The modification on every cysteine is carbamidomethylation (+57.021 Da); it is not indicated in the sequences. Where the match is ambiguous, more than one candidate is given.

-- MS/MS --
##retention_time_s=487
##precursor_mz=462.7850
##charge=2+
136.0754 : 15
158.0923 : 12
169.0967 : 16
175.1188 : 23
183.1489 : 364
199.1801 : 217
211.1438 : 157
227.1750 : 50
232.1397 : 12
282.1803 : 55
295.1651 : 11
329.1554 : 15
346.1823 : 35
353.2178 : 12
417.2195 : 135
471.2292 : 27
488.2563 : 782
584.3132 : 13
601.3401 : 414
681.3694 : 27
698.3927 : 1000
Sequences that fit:
1) LLPLAANGR (very high, 99%)
Elemental formula: C41H73N13O11
Calculated monoisotopic mass: 923.5553 Da
Precursor mass error: +0.2 ppm
Intensity explained: 99%
Bond coverage: 7 of 8
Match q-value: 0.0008
Fragment assignments: 698.3927: y7, 488.2563: y5, 601.3401: y6, 183.1489: internal LP-28, 199.1801: a2, 211.1438: internal LP, 417.2195: y4, 282.1803: internal PLA, 227.1750: b2, 346.1823: y3, 681.3694: y7-17, 471.2292: y5-17, 175.1188: y1, 329.1554: y3-17, 584.3132: y6-17, 232.1397: y2, 353.2178: internal PLAA, 158.0923: y1-17

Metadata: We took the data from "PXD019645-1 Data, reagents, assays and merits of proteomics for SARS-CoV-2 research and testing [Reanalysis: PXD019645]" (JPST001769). Proteolytic enzyme: trypsin. Tandem mass spectra were obtained on Orbitrap Fusion Lumos.